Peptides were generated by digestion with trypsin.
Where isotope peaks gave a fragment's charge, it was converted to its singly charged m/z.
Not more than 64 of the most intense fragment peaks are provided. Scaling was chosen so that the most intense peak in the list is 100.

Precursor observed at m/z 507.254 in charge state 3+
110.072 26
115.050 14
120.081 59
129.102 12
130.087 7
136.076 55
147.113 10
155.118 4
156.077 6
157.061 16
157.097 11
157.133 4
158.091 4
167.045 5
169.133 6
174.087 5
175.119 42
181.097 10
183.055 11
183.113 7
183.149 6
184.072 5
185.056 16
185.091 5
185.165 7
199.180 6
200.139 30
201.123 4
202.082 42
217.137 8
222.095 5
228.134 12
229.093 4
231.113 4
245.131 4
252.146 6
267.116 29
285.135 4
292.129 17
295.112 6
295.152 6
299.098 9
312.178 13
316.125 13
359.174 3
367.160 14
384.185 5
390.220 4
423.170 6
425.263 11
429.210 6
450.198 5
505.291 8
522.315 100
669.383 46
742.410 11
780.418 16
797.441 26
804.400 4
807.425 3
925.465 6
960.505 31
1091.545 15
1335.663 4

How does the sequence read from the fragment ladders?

From precursor m/z 507.254 and charge 3+, the neutral mass comes to 1518.740 Da.

From the C-terminus, the y series, with water plus one proton (19.018) as its origin:
y1 175.119: +156.101 = R
y2 312.178: +137.059 = H
y3 425.263: +113.085 = L/I
y4 522.315: +97.052 = P
y5 669.383: +147.068 = F
y6 797.441: +128.058 = Q
y7 960.505: +163.064 = Y
y8 1091.545: +131.040 = M
Difference between MH+ and the last y ion: 428.20 = unidentified residues

b series, read from the N-terminus, starting from a proton (1.007):
b2 202.082: +201.075 = tentatively N + S, order unknown
b3 316.125: +114.043 = N
b4 429.210: +113.085 = L/I

Partial sequence: {201.075}NLMYQFPLHR. Read L as L or I.

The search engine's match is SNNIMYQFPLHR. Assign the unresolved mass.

SN accounts for the 201.075 gap (calc. 201.075).
Its calculated mass is 1518.740 Da, and the precursor gives 1518.740.

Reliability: 0.99
Peak assignments:
* 175.119 = y_1
* 312.178 = y_2
* 425.263 = y_3
* 522.315 = y_4
* 669.383 = y_5
* 797.441 = y_6
* 960.505 = y_7
* 1091.545 = y_8
* 202.082 = b_2
* 316.125 = b_3
* 429.210 = b_4
* 158.091 = y_1-NH3
* 295.152 = y_2-NH3
* 505.291 = y_4-NH3
* 780.418 = y_6-NH3
* 184.072 = b_2-H2O
* 185.056 = b_2-NH3
* 299.098 = b_3-NH3
* 174.087 = a_2
* 200.139 = internal NI-CO
* 217.137 = internal IM-CO
* 228.134 = internal NI
* 229.093 = internal NN
* 245.131 = internal IM
* 267.116 = internal MY-CO
* 292.129 = internal YQ
* 295.112 = internal MY
* 359.174 = internal NIM
* 423.170 = internal MYQ
* 110.072 = imm(H)
* 120.081 = imm(F)
* 136.076 = imm(Y)